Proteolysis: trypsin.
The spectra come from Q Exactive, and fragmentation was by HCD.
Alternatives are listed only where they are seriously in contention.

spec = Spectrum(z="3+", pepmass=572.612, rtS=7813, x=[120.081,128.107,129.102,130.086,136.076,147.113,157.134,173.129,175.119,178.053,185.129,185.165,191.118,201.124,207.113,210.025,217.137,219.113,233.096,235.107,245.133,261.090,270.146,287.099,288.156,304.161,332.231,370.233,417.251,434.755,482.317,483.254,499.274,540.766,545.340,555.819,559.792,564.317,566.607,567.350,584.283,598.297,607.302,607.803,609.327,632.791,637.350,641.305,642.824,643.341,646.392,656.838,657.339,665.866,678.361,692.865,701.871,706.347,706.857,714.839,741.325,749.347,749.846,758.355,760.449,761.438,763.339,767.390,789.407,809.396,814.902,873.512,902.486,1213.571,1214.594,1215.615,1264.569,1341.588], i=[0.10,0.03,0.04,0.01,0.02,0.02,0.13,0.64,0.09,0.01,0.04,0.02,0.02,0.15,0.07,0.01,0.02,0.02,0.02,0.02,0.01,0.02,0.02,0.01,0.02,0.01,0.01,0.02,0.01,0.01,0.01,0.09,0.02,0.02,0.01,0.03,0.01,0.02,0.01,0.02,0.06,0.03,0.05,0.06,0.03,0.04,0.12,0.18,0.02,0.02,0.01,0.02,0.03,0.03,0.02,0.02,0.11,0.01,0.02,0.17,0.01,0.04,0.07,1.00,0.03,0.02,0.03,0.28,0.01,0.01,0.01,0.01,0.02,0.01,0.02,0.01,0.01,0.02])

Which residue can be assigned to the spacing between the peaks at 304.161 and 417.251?
Gap: 113.090 | Match: leucine or isoleucine (L/I) | Residue mass: 113.084

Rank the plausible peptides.
SLSFNSDRMNFLQ[Deamidated]R (confidence 99%)

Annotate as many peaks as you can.
120.08 [immonium F], 173.13 [a2], 175.12 [y1], 201.12 [b2], 207.11 [int. SF-CO], 235.11 [int. SF], 270.15 [b3-H2O], 288.16 [b3], 304.16 [y2], 417.25 [y3], 483.25 [y7++], 540.77 [y8++], 564.32 [y4], 566.61 [prec-H2O+++], 584.28 [y9++], 632.79 [y10-NH3++], 641.31 [y10++], 678.36 [y5], 714.84 [y11++], 749.35 [y12-H2O++], 749.85 [y12-NH3++], 758.36 [y12++], 809.40 [y6], 814.90 [y13++], 1264.57 [y10-NH3]

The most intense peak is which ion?
The ion at m/z 758.355 is y12++, corresponding to the last 12 residues (SFNSDRMNFLQR), charge 2+.